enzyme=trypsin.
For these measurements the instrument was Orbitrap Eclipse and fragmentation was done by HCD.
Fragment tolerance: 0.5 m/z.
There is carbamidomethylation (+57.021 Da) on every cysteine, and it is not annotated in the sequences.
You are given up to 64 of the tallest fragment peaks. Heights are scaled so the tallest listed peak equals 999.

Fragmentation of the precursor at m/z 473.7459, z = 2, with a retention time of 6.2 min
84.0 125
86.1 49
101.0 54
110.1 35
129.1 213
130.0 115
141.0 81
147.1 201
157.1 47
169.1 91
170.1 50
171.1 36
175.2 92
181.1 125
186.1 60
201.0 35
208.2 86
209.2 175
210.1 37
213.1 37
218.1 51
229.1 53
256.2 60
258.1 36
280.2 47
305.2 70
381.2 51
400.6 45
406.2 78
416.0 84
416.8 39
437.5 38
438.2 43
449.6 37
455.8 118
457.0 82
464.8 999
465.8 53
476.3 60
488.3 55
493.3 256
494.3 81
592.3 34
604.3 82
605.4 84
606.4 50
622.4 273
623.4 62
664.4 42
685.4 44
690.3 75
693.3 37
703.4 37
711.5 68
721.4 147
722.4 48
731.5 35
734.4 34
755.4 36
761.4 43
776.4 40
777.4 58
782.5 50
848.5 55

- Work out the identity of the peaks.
  a1 at 101.0; y1-H2O at 129.1; y1 at 147.1; b2-H2O at 208.2; b2-NH3 at 209.2; y3 at 305.2; y4 at 406.2; prec-H2O(2+) at 464.8; y5-NH3 at 476.3; y5 at 493.3; y5 13C at 494.3; y6-H2O at 604.3; y6 at 622.4; y6 13C at 623.4; y7-H2O at 703.4; y7 at 721.4; y7 13C at 722.4

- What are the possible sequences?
  QPVESTSAK 0.99

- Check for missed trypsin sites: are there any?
  None.

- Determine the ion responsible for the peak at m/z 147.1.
  The peak at m/z 147.1 is y1: the last residue (K), charge 1+.

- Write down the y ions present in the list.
  y1, y3, y4, y5, y6 and y7.

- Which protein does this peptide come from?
  Anillin (ANLN, Q9NQW6), residues 86 to 94.